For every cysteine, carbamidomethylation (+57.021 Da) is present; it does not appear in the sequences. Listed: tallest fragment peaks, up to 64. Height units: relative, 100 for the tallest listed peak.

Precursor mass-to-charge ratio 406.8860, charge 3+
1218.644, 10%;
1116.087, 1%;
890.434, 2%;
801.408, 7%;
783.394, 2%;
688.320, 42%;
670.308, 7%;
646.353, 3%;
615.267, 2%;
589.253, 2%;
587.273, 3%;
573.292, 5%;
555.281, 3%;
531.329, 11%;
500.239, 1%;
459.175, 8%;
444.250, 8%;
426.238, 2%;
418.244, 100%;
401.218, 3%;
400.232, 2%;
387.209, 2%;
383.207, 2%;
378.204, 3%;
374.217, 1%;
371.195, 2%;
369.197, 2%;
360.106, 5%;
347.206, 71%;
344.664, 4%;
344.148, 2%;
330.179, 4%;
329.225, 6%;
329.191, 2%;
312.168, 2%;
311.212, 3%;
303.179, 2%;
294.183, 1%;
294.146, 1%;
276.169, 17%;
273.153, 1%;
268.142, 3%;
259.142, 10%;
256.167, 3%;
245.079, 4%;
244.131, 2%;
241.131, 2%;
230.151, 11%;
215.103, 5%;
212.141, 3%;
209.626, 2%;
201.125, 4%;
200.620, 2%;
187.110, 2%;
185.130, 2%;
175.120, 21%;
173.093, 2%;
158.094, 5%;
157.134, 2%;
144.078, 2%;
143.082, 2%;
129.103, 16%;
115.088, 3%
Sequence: TKVDEDLAATR - 98%
Elemental formula: C50H87N15O20
Precursor error: +9.0 ppm
Share of listed intensity explained: 87%
Protein match: Interferon-inducible GTPase 5 (IRGC, Q6NXR0)
Species: Homo sapiens
Precursor neutral mass: 1217.636 Da
Ions assigned: y4 (418.24), y3 (347.21), b6 (688.32), y1 (175.12), y2 (276.17), y5 (531.33), b2 (230.15), parent (1218.64), y2-NH3 (259.14), b4 (444.25), internal-VDED (459.18), b7 (801.41), b6-H2O (670.31), b5 (573.29), y1-NH3 (158.09), internal-VD (215.10), internal-DED (360.11), y3-NH3 (330.18), internal-DE (245.08), b6 2+ (344.66), internal-AA-CO (115.09), b3-H2O (311.21), b5-H2O (555.28), y6 (646.35), internal-LAA (256.17), b2-H2O (212.14), y4-NH3 (401.22), internal-LA (185.13), internal-AA (143.08), y4 2+ (209.63), b7-H2O (783.39), y4-H2O (400.23), y4-H2O 2+ (200.62), internal-AAT (244.13), internal-VDE (344.15), internal-AT (173.09), y8 (890.43), b4-H2O (426.24), internal-DLAA (371.20), internal-VD-CO (187.11), internal-LA-CO (157.13)

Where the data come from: The biological material was derived from Homo sapiens. Digestion protease: trypsin. Fragmentation was done with HCD.